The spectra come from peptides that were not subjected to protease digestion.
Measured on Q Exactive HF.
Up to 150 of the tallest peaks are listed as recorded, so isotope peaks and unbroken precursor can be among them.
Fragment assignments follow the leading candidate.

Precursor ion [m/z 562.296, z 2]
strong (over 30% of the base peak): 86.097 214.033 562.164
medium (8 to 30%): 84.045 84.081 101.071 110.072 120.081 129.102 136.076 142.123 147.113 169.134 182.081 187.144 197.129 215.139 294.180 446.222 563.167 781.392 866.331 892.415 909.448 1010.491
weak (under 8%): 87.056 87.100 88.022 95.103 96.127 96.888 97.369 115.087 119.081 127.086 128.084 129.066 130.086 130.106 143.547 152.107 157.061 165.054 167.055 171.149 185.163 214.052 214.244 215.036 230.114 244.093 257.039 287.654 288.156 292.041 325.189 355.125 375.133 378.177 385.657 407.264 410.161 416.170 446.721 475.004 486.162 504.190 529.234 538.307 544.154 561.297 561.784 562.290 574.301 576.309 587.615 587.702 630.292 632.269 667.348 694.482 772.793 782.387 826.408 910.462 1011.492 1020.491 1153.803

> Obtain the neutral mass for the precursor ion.
Neutral mass = 2 × (m/z − 1.00728) = 1122.577 Da.

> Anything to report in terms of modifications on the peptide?
No reportable modification.

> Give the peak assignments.
immonium E-18 84.045 | immonium K-17 84.081 | immonium L/I 86.097 | immonium N 87.056 | immonium L/I 13C 87.100 | immonium Q 101.071 | immonium F 120.081 | y1-18 129.102 | y1-17 130.086 | y1-18 13C 130.106 | y1 147.113 | a2 187.144 | b2-18 197.129 | b2 215.139 | int(TQ) 230.114 | int(NE) 244.093 | y2 294.180 | b3-18 325.189 | int(NEM) 375.133 | y3 407.264 | y7-18^2+ 446.222 | y7-18^2+ 13C 446.721 | y4 538.307 | y5 667.348 | y6 781.392 | y7-17 892.415 | y7 909.448 | y8 1010.491 | y8 13C 1011.492

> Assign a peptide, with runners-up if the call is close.
LTQNEMIFK
Posterior probability: 0.99

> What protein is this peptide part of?
Probable phospholipid-transporting ATPase IIA (ATP9A, O75110), residues 396 to 404 (not unique: other genes encoding it, 1).

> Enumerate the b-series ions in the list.
b2.

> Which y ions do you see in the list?
y1, y2, y3, y4, y5, y6, y7 and y8.